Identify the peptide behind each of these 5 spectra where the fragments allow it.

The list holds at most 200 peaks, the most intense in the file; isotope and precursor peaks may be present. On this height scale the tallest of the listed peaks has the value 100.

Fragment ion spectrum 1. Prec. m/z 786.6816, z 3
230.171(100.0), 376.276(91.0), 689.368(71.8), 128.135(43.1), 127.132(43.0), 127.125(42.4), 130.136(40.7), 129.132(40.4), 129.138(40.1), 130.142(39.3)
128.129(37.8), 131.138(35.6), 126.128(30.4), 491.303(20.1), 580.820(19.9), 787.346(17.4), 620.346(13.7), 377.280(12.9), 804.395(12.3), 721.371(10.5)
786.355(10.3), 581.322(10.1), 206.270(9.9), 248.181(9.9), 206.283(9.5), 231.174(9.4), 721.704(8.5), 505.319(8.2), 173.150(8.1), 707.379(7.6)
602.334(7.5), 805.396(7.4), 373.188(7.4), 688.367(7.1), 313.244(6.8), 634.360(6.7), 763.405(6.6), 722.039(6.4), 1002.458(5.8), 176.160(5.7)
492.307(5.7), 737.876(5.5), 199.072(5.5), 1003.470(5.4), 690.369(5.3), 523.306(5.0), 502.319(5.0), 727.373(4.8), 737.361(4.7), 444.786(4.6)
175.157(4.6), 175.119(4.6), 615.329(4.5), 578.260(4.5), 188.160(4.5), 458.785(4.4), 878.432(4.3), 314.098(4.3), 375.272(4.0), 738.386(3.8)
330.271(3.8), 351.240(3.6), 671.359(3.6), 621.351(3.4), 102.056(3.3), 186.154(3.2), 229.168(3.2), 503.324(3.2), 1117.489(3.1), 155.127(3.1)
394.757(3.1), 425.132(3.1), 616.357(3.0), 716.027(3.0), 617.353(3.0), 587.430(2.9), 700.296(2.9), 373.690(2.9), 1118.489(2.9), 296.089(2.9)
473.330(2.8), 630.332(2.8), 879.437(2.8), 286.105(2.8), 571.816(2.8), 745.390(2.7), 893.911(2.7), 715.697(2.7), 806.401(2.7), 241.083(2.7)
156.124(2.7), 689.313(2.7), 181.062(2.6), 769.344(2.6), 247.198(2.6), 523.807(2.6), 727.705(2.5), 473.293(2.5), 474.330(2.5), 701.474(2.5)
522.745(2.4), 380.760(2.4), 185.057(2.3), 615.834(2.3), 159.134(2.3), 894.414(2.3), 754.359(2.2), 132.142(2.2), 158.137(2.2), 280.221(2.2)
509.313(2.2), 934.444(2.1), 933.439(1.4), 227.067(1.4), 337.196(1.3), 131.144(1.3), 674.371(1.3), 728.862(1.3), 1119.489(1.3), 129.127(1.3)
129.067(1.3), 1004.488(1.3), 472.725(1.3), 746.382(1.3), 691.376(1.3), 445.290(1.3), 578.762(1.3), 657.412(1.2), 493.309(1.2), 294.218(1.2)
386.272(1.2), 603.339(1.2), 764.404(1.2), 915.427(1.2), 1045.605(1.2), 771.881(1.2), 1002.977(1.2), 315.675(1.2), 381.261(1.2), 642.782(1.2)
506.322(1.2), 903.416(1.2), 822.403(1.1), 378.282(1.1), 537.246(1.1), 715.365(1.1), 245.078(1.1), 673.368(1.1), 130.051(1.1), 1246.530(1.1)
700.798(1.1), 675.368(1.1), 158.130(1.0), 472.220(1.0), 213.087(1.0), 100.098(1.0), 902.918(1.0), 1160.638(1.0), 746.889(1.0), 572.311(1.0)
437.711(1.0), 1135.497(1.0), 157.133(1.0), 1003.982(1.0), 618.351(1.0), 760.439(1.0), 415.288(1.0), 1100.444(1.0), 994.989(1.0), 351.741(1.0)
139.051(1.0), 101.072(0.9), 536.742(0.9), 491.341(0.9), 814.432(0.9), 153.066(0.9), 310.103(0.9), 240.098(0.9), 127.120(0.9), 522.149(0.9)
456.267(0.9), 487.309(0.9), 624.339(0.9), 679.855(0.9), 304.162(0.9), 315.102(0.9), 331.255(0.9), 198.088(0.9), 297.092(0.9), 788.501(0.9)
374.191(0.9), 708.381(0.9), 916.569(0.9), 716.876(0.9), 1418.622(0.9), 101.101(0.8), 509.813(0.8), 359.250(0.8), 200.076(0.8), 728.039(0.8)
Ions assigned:
* 101.07 = imm. Q
* 102.06 = imm. E
* 126.13 = reporter
* 127.12 = reporter
* 127.13 = reporter
* 127.13 = reporter
* 128.13 = reporter
* 128.14 = reporter
* 129.13 = reporter
* 129.13 = reporter
* 129.14 = reporter
* 130.14 = reporter
* 130.14 = reporter
* 131.14 = reporter
* 131.14 = reporter
* 132.14 = reporter iso1
* 227.07 = int. ED-H2O
* 230.17 = tag ion
* 231.17 = tag ion iso1
* 245.08 = int. ED
* 294.22 = b1++
* 351.24 = b2++
* 351.74 = b2++ iso1
* 359.25 = y1-NH3
* 376.28 = y1
* 377.28 = y1 iso1
* 378.28 = y1 iso2
* 394.76 = b3++
* 458.79 = b4++
* 473.29 = y2-H2O
* 491.30 = y2
* 492.31 = y2 iso1
* 493.31 = y2 iso2
* 523.31 = b5++
* 523.81 = b5++ iso1
* 571.82 = b6-H2O++
* 572.31 = b6-H2O++ iso1
* 580.82 = b6++
* 581.32 = b6++ iso1
* 587.43 = b1
* 602.33 = y3-H2O
* 603.34 = y3-H2O iso1
* 615.33 = b7-H3PO4++
* 615.83 = b7-H3PO4++ iso1
* 620.35 = y3
* 621.35 = y3 iso1
* 679.86 = b8-H3PO4++
* 689.37 = y4-H3PO4
* 690.37 = y4-H3PO4 iso1
* 691.38 = y4-H3PO4 iso2
* 701.47 = b2
* 737.36 = b9-H3PO4++
* 769.34 = y4-H2O
* 788.50 = b3
* 804.40 = y5-H3PO4
* 805.40 = y5-H3PO4 iso1
* 806.40 = y5-H3PO4 iso2
* 916.57 = b4
* 933.44 = y6-H3PO4
* 1045.61 = b5
* 1100.44 = y7-H3PO4
* 1160.64 = b6
Interpretation: [+229.1629]-K[+229.1629]NSQEDS[+79.9663]EDS[+79.9663]EDK[+229.1629] [99%]
Matched intensity: 68%
Protein: Nuclear ubiquitous casein and cyclin-dependent kinase substrate 1 (NUCKS1, Q9H1E3)
Protein positions: 52-64

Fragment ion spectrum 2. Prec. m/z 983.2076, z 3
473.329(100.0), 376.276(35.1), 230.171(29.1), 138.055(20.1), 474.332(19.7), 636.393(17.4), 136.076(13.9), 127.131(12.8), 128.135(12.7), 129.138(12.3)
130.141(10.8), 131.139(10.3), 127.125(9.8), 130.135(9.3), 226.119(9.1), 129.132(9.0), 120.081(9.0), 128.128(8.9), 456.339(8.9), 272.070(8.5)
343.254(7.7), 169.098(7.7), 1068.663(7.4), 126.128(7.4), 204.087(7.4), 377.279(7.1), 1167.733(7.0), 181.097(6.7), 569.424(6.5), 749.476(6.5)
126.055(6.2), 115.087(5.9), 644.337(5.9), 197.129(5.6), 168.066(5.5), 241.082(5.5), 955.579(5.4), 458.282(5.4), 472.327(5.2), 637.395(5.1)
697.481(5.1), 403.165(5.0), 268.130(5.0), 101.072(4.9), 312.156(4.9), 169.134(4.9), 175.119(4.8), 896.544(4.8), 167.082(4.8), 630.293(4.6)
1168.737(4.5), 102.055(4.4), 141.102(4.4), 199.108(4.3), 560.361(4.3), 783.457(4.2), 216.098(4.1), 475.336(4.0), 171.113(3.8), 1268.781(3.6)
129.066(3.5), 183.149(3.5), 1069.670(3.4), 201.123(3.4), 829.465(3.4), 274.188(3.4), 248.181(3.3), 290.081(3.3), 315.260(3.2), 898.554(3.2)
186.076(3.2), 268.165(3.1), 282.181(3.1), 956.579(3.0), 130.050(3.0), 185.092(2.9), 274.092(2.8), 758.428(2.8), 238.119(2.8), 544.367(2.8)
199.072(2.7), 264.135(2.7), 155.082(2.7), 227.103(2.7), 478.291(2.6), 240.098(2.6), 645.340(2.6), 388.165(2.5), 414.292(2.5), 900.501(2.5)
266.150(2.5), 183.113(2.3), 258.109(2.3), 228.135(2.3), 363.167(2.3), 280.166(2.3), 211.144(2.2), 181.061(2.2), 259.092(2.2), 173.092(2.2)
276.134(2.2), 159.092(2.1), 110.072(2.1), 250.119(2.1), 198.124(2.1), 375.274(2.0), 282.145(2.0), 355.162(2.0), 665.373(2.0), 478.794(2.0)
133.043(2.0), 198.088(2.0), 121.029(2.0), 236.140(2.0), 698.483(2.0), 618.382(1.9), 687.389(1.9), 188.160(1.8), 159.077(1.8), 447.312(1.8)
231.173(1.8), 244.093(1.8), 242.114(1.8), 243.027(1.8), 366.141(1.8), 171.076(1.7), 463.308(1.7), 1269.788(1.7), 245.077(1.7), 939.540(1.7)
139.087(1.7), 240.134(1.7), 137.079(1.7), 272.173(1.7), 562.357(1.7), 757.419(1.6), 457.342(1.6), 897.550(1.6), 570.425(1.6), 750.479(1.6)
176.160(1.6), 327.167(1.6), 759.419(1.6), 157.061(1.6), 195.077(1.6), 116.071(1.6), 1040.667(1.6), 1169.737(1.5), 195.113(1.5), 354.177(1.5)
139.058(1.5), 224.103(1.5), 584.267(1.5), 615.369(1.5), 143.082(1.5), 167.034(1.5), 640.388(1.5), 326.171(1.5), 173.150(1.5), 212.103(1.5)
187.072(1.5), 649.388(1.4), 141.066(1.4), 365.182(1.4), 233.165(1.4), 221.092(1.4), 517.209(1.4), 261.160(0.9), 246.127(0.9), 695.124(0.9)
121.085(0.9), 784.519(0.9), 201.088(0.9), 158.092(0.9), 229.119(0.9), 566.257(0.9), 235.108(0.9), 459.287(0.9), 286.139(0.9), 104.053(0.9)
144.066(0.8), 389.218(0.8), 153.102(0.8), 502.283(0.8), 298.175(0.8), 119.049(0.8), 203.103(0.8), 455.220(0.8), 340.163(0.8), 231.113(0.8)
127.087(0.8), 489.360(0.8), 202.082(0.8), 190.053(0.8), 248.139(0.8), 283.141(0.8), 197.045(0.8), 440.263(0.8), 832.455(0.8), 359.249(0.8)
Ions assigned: none
Interpretation: not identified

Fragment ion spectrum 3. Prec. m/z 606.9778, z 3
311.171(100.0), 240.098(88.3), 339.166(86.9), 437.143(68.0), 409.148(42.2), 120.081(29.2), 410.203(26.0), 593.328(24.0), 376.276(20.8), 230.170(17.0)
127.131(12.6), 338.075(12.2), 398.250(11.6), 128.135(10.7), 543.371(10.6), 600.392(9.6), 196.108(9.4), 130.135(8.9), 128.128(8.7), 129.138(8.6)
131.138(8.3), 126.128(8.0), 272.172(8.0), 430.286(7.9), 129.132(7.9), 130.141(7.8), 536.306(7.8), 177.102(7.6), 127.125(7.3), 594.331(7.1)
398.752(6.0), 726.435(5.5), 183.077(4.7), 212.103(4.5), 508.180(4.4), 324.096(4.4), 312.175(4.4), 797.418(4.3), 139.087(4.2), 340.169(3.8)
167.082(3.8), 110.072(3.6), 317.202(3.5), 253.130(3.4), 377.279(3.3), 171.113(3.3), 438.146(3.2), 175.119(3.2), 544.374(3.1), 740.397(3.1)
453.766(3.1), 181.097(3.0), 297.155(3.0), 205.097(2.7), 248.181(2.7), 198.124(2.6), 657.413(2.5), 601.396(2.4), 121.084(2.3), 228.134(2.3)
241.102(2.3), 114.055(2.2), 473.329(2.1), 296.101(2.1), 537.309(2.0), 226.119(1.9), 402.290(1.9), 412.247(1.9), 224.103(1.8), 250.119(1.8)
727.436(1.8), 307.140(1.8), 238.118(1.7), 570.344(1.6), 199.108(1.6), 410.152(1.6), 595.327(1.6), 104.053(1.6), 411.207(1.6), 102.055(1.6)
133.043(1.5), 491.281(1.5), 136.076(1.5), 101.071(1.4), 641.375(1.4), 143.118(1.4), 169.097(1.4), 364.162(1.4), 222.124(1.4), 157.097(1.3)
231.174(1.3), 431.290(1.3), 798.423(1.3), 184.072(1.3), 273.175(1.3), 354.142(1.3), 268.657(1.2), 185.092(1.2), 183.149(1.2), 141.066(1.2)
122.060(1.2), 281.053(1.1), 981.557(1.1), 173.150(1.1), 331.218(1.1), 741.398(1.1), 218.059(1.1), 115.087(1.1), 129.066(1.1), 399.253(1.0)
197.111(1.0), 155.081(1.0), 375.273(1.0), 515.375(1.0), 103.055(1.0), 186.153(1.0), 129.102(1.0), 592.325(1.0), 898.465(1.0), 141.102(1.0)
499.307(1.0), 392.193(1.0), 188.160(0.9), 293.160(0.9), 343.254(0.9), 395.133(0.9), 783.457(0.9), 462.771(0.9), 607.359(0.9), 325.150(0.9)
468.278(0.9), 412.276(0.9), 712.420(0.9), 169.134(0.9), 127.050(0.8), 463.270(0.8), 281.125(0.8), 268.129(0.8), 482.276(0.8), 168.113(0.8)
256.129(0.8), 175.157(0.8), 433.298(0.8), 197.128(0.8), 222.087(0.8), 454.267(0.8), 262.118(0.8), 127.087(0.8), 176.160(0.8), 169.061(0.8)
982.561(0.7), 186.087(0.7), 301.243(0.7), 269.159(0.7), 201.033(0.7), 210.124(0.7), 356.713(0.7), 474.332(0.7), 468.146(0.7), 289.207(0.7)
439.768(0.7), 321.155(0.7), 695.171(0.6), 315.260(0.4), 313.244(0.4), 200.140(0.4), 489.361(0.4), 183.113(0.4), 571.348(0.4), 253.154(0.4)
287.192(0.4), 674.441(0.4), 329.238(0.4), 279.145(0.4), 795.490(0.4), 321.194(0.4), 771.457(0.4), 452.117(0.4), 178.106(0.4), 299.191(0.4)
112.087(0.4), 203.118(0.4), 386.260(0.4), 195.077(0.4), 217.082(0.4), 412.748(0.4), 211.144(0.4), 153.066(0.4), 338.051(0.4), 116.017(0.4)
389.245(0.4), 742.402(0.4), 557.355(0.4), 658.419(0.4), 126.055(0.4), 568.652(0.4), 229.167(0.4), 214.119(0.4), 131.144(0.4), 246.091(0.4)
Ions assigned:
* 120.08 = imm. F
* 121.08 = imm. F iso1
* 126.13 = reporter
* 127.13 = reporter
* 127.13 = reporter
* 128.13 = reporter
* 128.14 = reporter
* 129.13 = reporter
* 129.14 = reporter
* 130.14 = reporter
* 130.14 = reporter
* 131.14 = reporter
* 131.14 = reporter
* 133.04 = imm. C(cam)
* 230.17 = tag ion
* 231.17 = tag ion iso1
* 268.66 = y2++
* 269.16 = y2++ iso1
* 289.21 = a1
* 317.20 = b1
* 376.28 = y1
* 377.28 = y1 iso1
* 402.29 = a2
* 412.28 = b2-H2O
* 430.29 = b2
* 431.29 = b2 iso1
* 515.38 = a3
* 536.31 = y2
* 537.31 = y2 iso1
* 543.37 = b3
* 544.37 = b3 iso1
* 593.33 = y3
* 594.33 = y3 iso1
* 595.33 = y3 iso2
* 600.39 = b4
* 601.40 = b4 iso1
* 657.41 = b5
* 658.42 = b5 iso1
* 726.44 = b6-H3PO4
* 727.44 = b6-H3PO4 iso1
* 740.40 = y4
* 741.40 = y4 iso1
* 742.40 = y4 iso2
* 797.42 = y5
* 798.42 = y5 iso1
* 898.47 = y6
* 981.56 = b9-H3PO4
* 982.56 = b9-H3PO4 iso1
Interpretation: [+229.1629]-SLLGGS[+79.9663]PTGFGC[+57.0215]K[+229.1629] [98%]
Matched intensity: 30%
Protein: Trans-acting T-cell-specific transcription factor GATA-3 (GATA3, P23771)
Protein positions: 238-250

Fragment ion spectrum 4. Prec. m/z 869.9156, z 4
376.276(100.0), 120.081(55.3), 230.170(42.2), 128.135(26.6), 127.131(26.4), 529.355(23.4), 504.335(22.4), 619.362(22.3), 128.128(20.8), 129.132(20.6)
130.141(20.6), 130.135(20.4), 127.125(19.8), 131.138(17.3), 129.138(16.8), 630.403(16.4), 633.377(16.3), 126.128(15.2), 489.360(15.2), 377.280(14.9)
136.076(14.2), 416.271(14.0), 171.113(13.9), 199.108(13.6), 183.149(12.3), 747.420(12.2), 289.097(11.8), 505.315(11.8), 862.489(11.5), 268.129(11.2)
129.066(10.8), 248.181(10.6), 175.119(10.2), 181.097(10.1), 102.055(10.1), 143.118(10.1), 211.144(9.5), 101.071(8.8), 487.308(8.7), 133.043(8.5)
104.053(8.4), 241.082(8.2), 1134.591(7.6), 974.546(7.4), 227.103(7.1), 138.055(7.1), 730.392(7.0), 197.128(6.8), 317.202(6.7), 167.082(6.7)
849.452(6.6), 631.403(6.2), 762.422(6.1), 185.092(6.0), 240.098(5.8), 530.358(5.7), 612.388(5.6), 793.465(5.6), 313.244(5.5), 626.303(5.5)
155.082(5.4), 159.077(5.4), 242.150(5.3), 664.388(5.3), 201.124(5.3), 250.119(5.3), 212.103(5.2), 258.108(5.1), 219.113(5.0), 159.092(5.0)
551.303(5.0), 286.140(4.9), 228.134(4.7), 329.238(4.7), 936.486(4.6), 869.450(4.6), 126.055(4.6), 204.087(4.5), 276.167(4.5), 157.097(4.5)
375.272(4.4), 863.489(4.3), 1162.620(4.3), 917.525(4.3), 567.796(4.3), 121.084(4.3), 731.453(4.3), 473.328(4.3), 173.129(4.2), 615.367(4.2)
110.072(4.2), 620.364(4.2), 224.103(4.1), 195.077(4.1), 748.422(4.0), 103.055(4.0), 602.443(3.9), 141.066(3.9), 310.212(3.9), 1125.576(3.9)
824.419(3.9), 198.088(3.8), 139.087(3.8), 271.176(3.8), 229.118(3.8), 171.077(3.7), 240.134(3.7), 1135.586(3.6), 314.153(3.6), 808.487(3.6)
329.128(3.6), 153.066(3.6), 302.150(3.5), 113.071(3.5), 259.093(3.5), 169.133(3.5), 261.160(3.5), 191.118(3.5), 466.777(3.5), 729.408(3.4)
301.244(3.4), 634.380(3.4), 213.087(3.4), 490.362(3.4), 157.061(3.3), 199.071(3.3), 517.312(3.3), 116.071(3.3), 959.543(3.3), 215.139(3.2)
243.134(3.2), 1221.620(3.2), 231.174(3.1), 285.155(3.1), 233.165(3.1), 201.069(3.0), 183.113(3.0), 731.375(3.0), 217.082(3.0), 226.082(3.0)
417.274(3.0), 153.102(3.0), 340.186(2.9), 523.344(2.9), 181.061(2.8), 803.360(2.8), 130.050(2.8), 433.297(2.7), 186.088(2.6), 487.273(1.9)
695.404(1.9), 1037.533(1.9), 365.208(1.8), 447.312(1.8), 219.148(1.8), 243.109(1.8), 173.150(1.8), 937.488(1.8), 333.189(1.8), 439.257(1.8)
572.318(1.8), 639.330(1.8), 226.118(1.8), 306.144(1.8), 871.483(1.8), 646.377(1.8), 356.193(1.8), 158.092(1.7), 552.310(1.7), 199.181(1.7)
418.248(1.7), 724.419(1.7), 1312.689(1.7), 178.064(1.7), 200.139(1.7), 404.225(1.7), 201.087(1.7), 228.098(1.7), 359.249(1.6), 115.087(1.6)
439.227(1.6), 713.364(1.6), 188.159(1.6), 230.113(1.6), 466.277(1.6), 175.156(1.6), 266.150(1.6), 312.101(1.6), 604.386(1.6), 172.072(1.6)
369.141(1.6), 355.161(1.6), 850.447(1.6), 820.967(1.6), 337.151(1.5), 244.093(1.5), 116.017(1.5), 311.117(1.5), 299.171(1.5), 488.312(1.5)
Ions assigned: none
Interpretation: unknown

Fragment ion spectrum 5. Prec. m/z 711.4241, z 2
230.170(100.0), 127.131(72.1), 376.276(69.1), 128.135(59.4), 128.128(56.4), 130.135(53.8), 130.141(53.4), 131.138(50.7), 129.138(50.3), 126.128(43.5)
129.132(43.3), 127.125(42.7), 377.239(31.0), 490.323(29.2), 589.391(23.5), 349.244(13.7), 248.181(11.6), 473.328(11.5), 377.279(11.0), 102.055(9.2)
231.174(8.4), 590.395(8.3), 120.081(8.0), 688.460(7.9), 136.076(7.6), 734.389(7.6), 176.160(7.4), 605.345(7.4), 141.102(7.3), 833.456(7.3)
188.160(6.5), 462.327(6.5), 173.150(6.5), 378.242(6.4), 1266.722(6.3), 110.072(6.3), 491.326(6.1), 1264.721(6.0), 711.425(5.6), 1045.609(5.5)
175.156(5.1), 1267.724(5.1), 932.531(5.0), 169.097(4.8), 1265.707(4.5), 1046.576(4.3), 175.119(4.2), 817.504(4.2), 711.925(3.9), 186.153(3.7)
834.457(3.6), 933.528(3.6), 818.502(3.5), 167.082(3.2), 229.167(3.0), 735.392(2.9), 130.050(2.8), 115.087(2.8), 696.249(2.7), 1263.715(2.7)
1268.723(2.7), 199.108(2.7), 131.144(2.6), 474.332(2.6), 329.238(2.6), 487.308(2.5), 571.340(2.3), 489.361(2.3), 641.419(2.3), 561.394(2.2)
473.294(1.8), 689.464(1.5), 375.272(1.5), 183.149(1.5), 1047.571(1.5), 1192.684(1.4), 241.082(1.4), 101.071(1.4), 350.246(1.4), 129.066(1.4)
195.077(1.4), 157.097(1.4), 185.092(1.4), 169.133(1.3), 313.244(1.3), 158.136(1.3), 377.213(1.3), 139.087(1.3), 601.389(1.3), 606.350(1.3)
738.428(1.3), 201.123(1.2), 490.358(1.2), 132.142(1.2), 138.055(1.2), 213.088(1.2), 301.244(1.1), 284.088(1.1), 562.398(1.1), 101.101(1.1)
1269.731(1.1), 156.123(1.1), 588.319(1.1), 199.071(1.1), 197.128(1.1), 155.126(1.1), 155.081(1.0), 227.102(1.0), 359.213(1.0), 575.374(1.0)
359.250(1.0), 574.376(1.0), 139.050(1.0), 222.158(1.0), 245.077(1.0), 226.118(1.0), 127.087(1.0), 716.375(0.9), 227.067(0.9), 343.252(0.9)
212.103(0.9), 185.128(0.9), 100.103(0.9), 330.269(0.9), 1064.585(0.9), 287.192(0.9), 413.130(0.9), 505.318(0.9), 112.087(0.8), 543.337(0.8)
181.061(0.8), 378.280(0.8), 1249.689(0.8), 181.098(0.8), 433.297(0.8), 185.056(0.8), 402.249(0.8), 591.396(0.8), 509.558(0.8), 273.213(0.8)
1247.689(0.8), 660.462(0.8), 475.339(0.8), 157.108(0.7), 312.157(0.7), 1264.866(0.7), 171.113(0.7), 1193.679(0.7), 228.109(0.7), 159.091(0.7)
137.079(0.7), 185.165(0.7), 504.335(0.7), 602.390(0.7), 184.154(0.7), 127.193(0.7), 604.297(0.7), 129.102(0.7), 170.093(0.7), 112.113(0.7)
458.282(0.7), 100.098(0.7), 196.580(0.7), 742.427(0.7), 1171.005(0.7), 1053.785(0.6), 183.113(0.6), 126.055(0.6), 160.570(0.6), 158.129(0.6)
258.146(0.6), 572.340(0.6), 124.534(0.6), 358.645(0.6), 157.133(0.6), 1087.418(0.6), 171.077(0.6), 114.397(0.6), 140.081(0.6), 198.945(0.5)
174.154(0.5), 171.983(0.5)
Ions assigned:
* 101.07 = imm. Q
* 102.06 = imm. E
* 120.08 = imm. F
* 126.13 = reporter
* 127.13 = reporter
* 127.13 = reporter
* 128.13 = reporter
* 128.14 = reporter
* 129.13 = reporter
* 129.14 = reporter
* 130.14 = reporter
* 130.14 = reporter
* 131.14 = reporter
* 131.14 = reporter
* 132.14 = reporter iso1
* 230.17 = tag ion
* 231.17 = tag ion iso1
* 349.24 = a1
* 350.25 = a1 iso1
* 359.25 = y1-NH3
* 376.28 = y1
* 377.24 = b1
* 377.28 = y1 iso1
* 378.24 = b1 iso1
* 378.28 = y1 iso2
* 462.33 = a2
* 487.31 = y2-NH3
* 490.32 = b2
* 491.33 = b2 iso1
* 504.34 = y2
* 575.37 = y3
* 605.35 = b3
* 606.35 = b3 iso1
* 688.46 = y4
* 689.46 = y4 iso1
* 711.43 = precursor++
* 711.93 = precursor++ iso1
* 716.38 = b4-H2O
* 734.39 = b4
* 735.39 = b4 iso1
* 817.50 = y5
* 818.50 = y5 iso1
* 932.53 = y6
* 933.53 = y6 iso1
* 1045.61 = y7
* 1046.58 = b7
* 1047.57 = b7 iso1
Interpretation: [+229.1629]-FLDELAQK[+229.1629] [99%]
Matched intensity: 77%
Protein: Thimet oligopeptidase (THOP1, P52888)
Protein positions: 294-301

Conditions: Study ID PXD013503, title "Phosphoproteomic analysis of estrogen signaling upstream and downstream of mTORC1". Derived from Homo sapiens. The study examines how estrogen signaling in breast cancer cells acts upstream and downstream of mTORC1 by comparing phosphoproteomes of cells treated with estrogen alone or with estrogen plus the mTOR inhibitor rapamycin. The samples were TMT-labelled and pooled, and each run holds all conditions mixed. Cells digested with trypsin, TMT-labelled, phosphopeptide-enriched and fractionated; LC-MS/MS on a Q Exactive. Instrument for these spectra: Q Exactive.